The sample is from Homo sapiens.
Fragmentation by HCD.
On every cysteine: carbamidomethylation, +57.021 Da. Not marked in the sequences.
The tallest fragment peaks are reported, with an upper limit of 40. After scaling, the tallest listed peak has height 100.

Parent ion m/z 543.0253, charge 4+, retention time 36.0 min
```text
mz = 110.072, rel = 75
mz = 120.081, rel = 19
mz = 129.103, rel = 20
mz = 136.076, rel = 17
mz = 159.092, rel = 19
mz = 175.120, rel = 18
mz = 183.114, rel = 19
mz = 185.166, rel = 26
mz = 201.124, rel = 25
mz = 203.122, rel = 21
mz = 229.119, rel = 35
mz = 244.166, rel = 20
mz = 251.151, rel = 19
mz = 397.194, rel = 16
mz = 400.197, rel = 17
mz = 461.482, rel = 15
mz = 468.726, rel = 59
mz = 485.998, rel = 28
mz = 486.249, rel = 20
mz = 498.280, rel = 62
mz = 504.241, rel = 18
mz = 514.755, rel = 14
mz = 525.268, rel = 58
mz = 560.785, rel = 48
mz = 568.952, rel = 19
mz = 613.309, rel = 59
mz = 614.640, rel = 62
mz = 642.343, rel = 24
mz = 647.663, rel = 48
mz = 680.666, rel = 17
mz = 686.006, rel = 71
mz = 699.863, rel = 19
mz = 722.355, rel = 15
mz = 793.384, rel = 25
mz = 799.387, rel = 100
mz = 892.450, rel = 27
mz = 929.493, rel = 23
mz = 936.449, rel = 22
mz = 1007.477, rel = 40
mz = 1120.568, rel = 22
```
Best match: LDVHRPVGMDIHWDHVSR
Assignment confidence: secure, 99%
Formula: C95H145N31O26S
Mass error: +1.1 ppm
Backbone bonds with an ion: 10 of 17
Protein: Carbohydrate sulfotransferase 8 (CHST8, Q9H2A9)
Location: 316-333
Species: Homo sapiens
Residues whose order the peaks leave open: R5-D10, H15-S17
Explained peaks: 110.07 imm. H | 159.09 imm. W | 175.12 y1+ | 201.12 a2+ | 229.12 b2+ | 251.15 int IH | 400.20 y6++ | 468.73 y7++ | 486.00 y16++++ | 486.25 y16++++ isotope | 498.28 y4+ | 514.76 y17++++ | 525.27 y8++ | 560.79 b10++ | 568.95 y14+++ | 613.31 y5+ | 614.64 y15+++ | 647.66 y16+++ | 686.01 y17+++ | 799.39 y6+ | 936.45 y7+ | 1120.57 b10+